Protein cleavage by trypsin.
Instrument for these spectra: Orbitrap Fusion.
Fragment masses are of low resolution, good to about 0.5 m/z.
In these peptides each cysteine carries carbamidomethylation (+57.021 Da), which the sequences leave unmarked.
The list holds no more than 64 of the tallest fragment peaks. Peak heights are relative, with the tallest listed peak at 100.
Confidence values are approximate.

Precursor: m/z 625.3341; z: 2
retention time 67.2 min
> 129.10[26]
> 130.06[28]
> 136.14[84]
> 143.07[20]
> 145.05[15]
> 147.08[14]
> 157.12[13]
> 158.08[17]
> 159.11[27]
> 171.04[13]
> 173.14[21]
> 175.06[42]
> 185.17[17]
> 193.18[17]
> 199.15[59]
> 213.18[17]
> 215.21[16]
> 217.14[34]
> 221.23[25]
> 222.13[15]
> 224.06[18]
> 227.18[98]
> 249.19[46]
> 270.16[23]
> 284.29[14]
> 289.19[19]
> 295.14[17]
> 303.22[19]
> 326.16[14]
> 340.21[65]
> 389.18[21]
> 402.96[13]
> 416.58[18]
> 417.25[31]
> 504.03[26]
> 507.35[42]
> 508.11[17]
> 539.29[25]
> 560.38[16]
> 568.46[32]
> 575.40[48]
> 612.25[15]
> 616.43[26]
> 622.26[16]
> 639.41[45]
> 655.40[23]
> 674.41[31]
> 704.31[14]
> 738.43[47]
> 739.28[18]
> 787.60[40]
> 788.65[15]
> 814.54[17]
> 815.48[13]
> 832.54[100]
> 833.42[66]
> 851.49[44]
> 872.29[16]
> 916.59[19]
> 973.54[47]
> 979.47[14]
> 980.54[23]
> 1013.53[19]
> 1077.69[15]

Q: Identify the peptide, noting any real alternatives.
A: ATPELVAFM(ox)VR (0.99)

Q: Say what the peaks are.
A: 145.05 is a2, 157.12 is y1-H2O, 158.08 is y1-NH3, 173.14 is b2, 175.06 is y1, 270.16 is b3, 539.29 is y9 2+, 568.46 is y4, 616.43 is precursor-H2O 2+, 622.26 is y5-NH3, 639.41 is y5, 738.43 is y6, 739.28 is y6 M+1, 851.49 is y7, 980.54 is y8, 1077.69 is y9